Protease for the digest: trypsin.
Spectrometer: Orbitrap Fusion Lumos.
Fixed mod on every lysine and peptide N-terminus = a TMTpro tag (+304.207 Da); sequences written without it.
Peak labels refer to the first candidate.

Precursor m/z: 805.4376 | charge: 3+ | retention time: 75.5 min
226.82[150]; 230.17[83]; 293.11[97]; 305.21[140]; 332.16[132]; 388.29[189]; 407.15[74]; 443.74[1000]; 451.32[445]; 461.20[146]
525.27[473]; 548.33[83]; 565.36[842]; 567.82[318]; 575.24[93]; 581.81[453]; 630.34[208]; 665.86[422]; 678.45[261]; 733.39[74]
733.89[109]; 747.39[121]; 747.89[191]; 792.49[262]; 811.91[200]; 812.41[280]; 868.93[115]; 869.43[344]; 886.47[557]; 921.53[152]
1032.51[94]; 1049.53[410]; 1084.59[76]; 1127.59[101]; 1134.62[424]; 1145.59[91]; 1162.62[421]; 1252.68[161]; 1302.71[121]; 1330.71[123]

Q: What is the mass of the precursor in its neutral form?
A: 2413.291 Da, the result of (m/z minus 1.00728) times 3.

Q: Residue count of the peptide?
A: 14 residues in total.

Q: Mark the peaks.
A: {"y1": 451.32, "y2": 565.36, "y3": 678.45, "y4": 792.49, "y5": 921.53, "y6": 1084.59, "y8": 1252.68, "b4": 886.47, "b4++": 443.74, "b5": 1049.53, "b5++": 525.27, "b6": 1162.62, "b6++": 581.81, "b7++": 630.34, "b8": 1330.71, "b8++": 665.86, "b9++": 747.39, "b10++": 811.91, "b11++": 868.93, "y2-NH3": 548.33, "b5-NH3": 1032.51, "b6-NH3": 1145.59, "a6": 1134.62, "a8": 1302.71, "int. YE": 293.11, "int. PAY": 332.16, "int. YEN": 407.15, "int. PAYE": 461.20, "int. PAYEN": 575.24, "whole tag": 305.21, "b9++ 13C": 747.89, "b10++ 13C": 812.41}

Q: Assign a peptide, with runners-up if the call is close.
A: RYFDYIPAYENLNK, probability 0.99

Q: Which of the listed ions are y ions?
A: y1, y2, y3, y4, y5, y6 and y8.

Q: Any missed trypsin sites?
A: 1, after R1.

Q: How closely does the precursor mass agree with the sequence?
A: The calculated m/z is 805.4382, so the error is -0.7 ppm.

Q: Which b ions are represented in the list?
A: b4, b5, b6, b7, b8, b9, b10 and b11.